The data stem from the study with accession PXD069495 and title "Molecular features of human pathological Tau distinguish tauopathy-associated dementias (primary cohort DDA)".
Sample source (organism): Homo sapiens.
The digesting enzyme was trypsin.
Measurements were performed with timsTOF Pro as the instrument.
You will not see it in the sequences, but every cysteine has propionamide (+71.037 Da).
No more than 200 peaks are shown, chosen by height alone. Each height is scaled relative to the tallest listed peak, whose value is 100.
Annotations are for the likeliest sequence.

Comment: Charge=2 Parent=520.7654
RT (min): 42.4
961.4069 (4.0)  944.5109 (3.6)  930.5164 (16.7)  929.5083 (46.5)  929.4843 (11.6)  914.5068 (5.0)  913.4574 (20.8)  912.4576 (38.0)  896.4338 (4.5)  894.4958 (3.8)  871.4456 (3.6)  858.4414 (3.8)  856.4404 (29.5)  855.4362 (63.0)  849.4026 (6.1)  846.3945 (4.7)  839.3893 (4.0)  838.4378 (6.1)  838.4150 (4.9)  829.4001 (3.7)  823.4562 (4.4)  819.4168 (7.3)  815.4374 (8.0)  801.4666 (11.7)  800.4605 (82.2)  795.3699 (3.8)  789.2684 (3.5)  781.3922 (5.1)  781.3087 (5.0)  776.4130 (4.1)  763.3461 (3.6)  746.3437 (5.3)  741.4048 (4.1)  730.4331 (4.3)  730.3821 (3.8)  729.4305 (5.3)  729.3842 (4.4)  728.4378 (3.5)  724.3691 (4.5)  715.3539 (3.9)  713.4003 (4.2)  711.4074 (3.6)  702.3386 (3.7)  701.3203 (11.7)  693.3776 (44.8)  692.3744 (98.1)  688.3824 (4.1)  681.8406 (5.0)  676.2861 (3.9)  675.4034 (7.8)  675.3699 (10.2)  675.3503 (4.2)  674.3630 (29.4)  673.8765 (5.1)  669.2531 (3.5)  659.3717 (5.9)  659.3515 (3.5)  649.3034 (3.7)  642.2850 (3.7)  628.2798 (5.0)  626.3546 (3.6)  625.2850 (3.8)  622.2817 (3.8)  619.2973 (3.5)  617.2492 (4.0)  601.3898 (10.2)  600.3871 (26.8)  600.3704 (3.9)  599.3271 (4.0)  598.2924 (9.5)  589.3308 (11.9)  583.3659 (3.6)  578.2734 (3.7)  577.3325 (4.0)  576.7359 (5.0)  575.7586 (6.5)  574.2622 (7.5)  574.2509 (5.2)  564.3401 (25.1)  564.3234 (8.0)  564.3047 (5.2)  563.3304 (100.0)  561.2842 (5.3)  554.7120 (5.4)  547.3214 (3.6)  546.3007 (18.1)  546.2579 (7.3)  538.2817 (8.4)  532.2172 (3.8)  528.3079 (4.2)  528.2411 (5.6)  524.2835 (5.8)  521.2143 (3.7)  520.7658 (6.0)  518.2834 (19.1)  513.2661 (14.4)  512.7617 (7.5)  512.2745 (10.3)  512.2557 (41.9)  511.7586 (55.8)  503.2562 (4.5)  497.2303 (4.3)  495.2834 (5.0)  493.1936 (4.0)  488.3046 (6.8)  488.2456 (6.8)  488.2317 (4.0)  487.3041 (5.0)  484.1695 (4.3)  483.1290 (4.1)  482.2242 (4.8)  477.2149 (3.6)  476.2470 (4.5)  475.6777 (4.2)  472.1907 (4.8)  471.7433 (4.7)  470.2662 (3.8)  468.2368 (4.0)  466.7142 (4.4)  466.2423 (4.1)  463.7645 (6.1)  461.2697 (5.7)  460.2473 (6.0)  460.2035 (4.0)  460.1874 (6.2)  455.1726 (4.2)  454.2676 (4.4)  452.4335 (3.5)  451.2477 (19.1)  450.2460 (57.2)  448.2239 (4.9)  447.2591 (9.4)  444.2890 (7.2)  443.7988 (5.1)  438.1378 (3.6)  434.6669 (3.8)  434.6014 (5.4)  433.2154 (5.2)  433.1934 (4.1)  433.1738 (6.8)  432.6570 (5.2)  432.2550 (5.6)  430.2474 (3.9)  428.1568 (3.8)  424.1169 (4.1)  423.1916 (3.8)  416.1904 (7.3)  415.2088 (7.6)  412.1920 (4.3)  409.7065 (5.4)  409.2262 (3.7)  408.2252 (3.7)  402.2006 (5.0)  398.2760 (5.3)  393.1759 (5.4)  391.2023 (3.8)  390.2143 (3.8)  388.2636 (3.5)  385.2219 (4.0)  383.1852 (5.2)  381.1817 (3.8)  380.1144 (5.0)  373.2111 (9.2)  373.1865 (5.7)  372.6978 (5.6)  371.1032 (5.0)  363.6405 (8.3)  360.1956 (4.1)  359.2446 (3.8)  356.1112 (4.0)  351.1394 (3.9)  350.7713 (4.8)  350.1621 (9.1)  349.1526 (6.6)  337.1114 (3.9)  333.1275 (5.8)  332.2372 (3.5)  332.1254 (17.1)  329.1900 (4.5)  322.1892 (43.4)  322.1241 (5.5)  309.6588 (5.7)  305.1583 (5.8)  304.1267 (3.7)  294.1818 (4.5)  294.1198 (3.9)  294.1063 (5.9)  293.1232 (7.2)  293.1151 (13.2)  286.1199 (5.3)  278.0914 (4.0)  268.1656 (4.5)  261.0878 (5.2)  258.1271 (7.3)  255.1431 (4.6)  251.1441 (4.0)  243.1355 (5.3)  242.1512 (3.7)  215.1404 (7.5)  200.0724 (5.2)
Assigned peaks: 215.1404 internal EL-CO | 242.1512 internal LQ | 243.1355 internal EL | 293.1151 internal YE | 294.1198 internal YE M+1 | 305.1583 y2-NH3 | 322.1892 y2 | 332.1254 b3-NH3 | 333.1275 b3-NH3 M+1 | 349.1526 b3 | 433.2154 y3-NH3 | 448.2239 y7-NH3^2 | 450.2460 y3 | 451.2477 y3 M+1 | 460.1874 b4-H2O | 511.7586 parent-H2O^2 | 512.2557 parent-H2O^2 M+1 | 512.7617 parent-H2O^2 M+2 | 520.7658 parent^2 | 546.3007 y4-NH3 | 563.3304 y4 | 574.2509 b5-NH3 | 674.3630 y5-H2O | 675.3503 y5-NH3 | 675.3699 y5-H2O M+1 | 692.3744 y5 | 693.3776 y5 M+1 | 701.3203 b6-H2O | 838.4150 y6-NH3 | 855.4362 y6 | 856.4404 y6 M+1 | 912.4576 y7 | 913.4574 y7 M+1
Suggested sequence: QGYELQFR
Match probability: 99%
Chemical formula: C47H69N13O14 | Calculated monoisotopic mass: 1039.5087 Da | Error: +7.3 ppm | Matched intensity: 43% | Bonds covered: 6 of 7 | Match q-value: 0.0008 | From protein: Glycogen debranching enzyme (AGL, P35573) | Measured neutral mass: 1039.516 Da | Peptide ends: one end was not made by the enzyme | Order taken from the database: F7-R8